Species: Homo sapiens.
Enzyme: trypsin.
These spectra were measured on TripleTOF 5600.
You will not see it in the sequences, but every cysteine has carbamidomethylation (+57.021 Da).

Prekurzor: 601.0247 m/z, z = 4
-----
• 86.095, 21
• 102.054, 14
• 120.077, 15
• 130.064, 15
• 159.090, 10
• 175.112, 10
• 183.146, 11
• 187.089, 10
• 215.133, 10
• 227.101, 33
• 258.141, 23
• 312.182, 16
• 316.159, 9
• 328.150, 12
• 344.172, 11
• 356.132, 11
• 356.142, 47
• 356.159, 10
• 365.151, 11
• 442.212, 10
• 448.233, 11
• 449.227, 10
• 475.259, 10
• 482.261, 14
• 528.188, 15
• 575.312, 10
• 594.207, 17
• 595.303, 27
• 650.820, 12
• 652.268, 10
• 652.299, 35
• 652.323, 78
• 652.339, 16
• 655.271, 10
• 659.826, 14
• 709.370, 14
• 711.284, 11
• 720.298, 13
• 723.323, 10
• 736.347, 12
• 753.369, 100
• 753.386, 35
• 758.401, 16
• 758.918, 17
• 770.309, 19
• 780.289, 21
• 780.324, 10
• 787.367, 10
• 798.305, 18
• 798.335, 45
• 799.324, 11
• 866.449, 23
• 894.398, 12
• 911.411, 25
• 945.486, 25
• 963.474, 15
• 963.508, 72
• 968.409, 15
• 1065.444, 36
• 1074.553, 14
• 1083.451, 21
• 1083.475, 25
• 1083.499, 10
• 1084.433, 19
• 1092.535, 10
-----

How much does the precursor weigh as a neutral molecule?
With 1.00728 as the proton mass, (m/z − 1.00728) × 4 = 2400.070 Da.

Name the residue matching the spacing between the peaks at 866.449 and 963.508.
Here the gap is 97.059, a match for proline (P) with its residue mass of 97.053.

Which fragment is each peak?
448.233 y3 | 595.303 y4 | 652.323 y5 | 753.369 y6 | 866.449 y7 | 963.508 y8 | 482.261 y8^2 | 1092.535 y9 | 659.826 y11^2 | 798.305 b7 | 911.411 b8 | 968.409 b9 | 1083.451 b10 | 655.271 b12^2 | 344.172 y2-17 | 736.347 y6-17 | 945.486 y8-18 | 1074.553 y9-18 | 650.820 y11-18^2 | 1065.444 b10-18 | 711.284 b13-17^2 | 102.054 a1 | 227.101 internal PE | 86.095 immonium L/I | 159.090 immonium W

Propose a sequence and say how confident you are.
ESGHSNWLGDPEEPLTGFSWR (99%)

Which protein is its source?
Atlastin-3 (ATL3, Q6DD88), residues 89 to 109.